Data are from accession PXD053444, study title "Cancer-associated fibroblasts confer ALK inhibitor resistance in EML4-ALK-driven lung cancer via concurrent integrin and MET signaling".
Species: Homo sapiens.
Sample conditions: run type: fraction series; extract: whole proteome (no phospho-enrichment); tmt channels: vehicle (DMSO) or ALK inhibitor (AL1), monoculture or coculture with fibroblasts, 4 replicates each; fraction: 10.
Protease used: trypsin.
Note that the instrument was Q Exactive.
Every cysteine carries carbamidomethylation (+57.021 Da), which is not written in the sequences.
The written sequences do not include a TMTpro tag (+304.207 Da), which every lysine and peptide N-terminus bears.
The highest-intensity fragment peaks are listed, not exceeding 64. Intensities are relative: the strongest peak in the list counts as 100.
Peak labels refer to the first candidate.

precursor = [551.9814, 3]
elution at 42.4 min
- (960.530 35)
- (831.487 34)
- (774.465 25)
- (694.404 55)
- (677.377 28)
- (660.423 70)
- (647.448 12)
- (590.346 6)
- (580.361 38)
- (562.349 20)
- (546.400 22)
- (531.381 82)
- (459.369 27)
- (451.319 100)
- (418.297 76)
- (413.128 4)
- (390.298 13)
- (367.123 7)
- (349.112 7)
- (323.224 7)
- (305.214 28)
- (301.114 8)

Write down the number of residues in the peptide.
Residues: 9.

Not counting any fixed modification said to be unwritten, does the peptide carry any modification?
The answer is no.

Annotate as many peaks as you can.
301.11 -> int. ENG, 305.21 -> whole tag, 390.30 -> a1, 418.30 -> b1, 451.32 -> y1, 531.38 -> b2, 562.35 -> y2-H2O, 580.36 -> y2, 660.42 -> b3, 677.38 -> y3-NH3, 694.40 -> y3, 774.47 -> b4, 831.49 -> b5, 960.53 -> b6

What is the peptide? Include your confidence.
IIENGENEK (prob. 0.99)

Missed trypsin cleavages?
Zero missed sites.